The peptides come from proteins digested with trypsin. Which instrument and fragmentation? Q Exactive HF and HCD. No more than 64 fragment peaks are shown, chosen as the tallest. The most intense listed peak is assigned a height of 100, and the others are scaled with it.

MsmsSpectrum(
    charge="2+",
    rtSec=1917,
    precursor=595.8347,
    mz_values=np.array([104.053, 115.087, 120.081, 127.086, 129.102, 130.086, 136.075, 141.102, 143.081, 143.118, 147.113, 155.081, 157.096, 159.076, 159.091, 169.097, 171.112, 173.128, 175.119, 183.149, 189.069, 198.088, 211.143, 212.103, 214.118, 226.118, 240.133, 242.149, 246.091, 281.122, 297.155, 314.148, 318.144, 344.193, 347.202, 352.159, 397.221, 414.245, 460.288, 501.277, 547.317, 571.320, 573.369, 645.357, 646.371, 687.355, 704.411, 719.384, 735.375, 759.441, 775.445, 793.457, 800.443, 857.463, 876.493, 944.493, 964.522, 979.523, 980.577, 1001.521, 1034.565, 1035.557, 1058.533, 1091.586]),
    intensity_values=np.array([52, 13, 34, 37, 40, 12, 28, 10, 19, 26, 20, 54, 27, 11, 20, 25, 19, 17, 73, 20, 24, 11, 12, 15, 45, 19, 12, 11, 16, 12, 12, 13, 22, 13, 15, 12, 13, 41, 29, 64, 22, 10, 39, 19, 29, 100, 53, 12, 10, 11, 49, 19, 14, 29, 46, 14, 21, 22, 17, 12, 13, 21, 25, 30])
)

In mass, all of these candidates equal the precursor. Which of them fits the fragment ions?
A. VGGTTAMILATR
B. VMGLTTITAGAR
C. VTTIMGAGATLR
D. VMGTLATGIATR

Answer: A
b and y ions that find a matching peak: 11 for A, 2 for B, 4 for C and 4 for D.

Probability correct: 90%
Fragment assignments:
y1: 175.119
y3: 347.202
y4: 460.288
y5: 573.369
y6: 704.411
y7: 775.445
y8: 876.493
y10: 1034.565
y11: 1091.586
b2: 157.096
b3: 214.118
y6-NH3²⁺: 344.193
b4-H2O: 297.155
a2: 129.102
Imm-M: 104.053